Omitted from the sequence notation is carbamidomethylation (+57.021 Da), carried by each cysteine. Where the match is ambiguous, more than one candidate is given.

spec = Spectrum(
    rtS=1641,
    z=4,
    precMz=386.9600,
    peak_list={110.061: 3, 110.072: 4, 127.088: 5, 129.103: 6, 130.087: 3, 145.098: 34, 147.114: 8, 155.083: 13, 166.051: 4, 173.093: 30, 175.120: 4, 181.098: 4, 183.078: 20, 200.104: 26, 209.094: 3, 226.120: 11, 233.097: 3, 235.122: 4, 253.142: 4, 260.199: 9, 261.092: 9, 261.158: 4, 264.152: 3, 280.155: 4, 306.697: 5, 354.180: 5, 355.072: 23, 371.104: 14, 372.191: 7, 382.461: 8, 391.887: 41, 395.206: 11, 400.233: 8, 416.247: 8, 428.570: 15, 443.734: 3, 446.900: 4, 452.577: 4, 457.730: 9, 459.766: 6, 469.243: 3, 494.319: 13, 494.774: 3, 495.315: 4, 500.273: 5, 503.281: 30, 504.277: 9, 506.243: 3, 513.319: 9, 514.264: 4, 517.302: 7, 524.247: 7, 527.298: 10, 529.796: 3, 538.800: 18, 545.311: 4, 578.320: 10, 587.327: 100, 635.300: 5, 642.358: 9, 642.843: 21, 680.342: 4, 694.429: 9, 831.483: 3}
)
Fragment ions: y(11)(2+) at 587.327; y(11)(3+) at 391.887; a(2) at 145.098; y(9)(2+) at 503.281; b(2) at 173.093; internal-AQ at 200.104; y(12)-NH3(2+) at 642.843; y(10)(2+) at 538.800; b(2)-H2O at 155.083; b(3)-H2O at 226.120; y(11)-H2O(2+) at 578.320; y(6) at 694.429; y(2) at 260.199; y(7)(2+) at 416.247; y(1) at 147.114; precursor-H2O(4+) at 382.461; b(4) at 372.191; y(1)-H2O at 129.103; y(8)(2+) at 459.766; b(4)-H2O at 354.180; imm(H) at 110.072; internal-PH at 235.122; b(5) at 469.243; y(7) at 831.483; y(10)-H2O(2+) at 529.796; y(1)-NH3 at 130.087
Match: ATAQPASSHSLPHIK
Confidence: probable, 90%
Modifications: none
Formula: C67H109N21O21
Monoisotopic mass: 1543.8107 Da
Precursor error: +0.1 ppm
Matched intensity: 61%
Bonds covered: 9 of 14
Protein: SHC-transforming protein 4 (SHC4, Q6S5L8)
Location: 504-518
Species: Homo sapiens
Precursor neutral mass: 1543.811 Da
Residues whose order the peaks leave open: A1-T2, A3-Q4, S10-H13

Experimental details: Taxonomy: Homo sapiens. Fragmented by HCD.